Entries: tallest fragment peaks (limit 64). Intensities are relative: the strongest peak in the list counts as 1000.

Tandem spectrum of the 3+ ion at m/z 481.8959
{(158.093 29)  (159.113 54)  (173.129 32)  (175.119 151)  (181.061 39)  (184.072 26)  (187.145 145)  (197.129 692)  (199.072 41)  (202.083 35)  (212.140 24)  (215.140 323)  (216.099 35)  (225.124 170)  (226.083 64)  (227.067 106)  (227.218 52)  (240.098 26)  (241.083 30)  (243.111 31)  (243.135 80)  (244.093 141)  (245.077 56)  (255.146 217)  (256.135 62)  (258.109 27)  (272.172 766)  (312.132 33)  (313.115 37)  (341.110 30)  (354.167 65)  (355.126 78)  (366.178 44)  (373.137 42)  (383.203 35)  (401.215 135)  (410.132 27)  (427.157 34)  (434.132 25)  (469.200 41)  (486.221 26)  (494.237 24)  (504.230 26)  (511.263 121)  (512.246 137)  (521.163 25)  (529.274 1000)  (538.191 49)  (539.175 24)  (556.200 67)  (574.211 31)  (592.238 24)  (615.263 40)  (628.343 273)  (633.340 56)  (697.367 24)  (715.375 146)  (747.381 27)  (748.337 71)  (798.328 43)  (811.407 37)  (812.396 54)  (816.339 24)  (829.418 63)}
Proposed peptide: EIEDQNSVQEPR
Est. probability: 0.99
Elemental formula: C58H94N18O25 | Backbone bonds with an ion: 8 of 11 | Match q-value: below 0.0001 | Protein: Zgc:55673 protein (lsm14b, A8E580) | Protein's organism: Danio rerio | Order not fixed by the main ion series: E1-I2, E3-Q5
What each peak is:
{(158.093 29)[y1-NH3]  (159.113 54)[?]  (173.129 32)[?]  (175.119 151)[y1]  (181.061 39)[?]  (184.072 26)[int. NS-H2O]  (187.145 145)[?]  (197.129 692)[?]  (199.072 41)[?]  (202.083 35)[int. NS]  (212.140 24)[?]  (215.140 323)[a2]  (216.099 35)[int. DQ-CO]  (225.124 170)[b2-H2O]  (226.083 64)[?]  (227.067 106)[int. ED-H2O]  (227.218 52)[?]  (240.098 26)[int. QE-H2O]  (241.083 30)[?]  (243.111 31)[int. QN]  (243.135 80)[b2]  (244.093 141)[int. DQ]  (245.077 56)[int. ED]  (255.146 217)[y2-NH3]  (256.135 62)[y4-H2O 2+]  (258.109 27)[int. QE]  (272.172 766)[y2]  (312.132 33)[?]  (313.115 37)[?]  (341.110 30)[?]  (354.167 65)[b3-H2O]  (355.126 78)[int. EDQ-H2O]  (366.178 44)[?]  (373.137 42)[int. EDQ]  (383.203 35)[y3-H2O]  (401.215 135)[y3]  (410.132 27)[?]  (427.157 34)[?]  (434.132 25)[?]  (469.200 41)[?]  (486.221 26)[int. IEDQ]  (494.237 24)[?]  (504.230 26)[?]  (511.263 121)[y4-H2O]  (512.246 137)[y4-NH3]  (521.163 25)[?]  (529.274 1000)[y4]  (538.191 49)[?]  (539.175 24)[?]  (556.200 67)[?]  (574.211 31)[?]  (592.238 24)[?]  (615.263 40)[b5]  (628.343 273)[y5]  (633.340 56)[?]  (697.367 24)[y6-H2O]  (715.375 146)[y6]  (747.381 27)[?]  (748.337 71)[?]  (798.328 43)[b7-H2O]  (811.407 37)[y7-H2O]  (812.396 54)[y7-NH3]  (816.339 24)[b7]  (829.418 63)[y7]}

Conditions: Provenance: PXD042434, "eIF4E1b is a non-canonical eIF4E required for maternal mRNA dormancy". Species: Danio rerio. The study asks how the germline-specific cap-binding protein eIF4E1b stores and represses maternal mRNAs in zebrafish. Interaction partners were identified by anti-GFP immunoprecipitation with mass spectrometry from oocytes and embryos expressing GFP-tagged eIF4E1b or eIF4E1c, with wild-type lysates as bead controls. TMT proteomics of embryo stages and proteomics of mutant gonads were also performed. Proteolysis: trypsin. Fragmented by HCD.